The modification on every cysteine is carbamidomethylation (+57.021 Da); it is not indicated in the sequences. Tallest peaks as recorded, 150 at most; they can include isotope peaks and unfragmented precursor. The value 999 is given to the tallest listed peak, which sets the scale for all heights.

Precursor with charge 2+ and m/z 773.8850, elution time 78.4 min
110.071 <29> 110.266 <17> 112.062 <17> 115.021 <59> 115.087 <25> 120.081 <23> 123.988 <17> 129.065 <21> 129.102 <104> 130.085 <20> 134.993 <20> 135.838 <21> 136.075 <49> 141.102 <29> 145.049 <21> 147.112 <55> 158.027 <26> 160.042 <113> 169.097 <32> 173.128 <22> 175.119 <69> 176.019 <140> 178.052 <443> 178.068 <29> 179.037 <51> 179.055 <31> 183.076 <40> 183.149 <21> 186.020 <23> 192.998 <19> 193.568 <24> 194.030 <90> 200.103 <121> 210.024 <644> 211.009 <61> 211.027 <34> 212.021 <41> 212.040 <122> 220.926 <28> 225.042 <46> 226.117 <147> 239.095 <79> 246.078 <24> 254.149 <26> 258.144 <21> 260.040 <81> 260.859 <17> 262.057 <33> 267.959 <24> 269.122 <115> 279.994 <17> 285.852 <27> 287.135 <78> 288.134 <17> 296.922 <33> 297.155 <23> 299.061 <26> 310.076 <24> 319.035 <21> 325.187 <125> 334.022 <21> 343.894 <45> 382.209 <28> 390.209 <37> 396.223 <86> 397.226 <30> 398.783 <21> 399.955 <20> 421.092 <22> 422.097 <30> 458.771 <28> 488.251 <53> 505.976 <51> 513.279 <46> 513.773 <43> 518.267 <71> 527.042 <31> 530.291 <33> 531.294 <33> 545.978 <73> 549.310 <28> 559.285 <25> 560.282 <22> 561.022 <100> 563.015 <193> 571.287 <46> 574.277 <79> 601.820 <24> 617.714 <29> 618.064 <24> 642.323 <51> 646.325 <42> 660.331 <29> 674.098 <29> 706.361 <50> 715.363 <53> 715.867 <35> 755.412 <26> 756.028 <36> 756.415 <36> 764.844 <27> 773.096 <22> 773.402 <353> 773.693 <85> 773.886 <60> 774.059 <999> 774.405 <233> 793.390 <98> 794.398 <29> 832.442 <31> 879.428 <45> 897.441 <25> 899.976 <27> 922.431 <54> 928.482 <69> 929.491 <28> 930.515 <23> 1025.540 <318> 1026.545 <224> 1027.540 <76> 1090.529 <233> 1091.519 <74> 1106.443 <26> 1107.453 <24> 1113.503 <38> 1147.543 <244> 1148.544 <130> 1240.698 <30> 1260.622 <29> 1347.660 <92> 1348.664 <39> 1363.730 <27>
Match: AQSLGPAEFQGASQR, near certain
Modified residues: none; Precursor mass error: +1.2 ppm; Explained intensity: 20%; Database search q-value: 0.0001; Residues the ladder does not order: A1-Q2, P6-A7, G11-A12, S13-Q14
Fragment assignments: 1147.543 (y11), 1090.529 (y10), 226.117 (int GPA), 1148.544 (y11 isotope), 200.103 (b2), 269.122 (b3-H2O), 793.390 (y7), 1347.660 (y13), 574.277 (y11^2+), 287.135 (b3), 518.267 (y5), 175.119 (y1), 773.886 (precursor^2+), 922.431 (y8), 646.325 (y6), 183.076 (b2-NH3), 1348.664 (y13 isotope), 390.209 (y3), 1260.622 (y12), 794.398 (y7 isotope), 382.209 (b4-H2O), 120.081 (imm(F)), 258.144 (int SLG)

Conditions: Species listed for the study: Homo sapiens and Mus musculus. The protein sample was treated with trypsin for digestion. Source instrument: Q Exactive.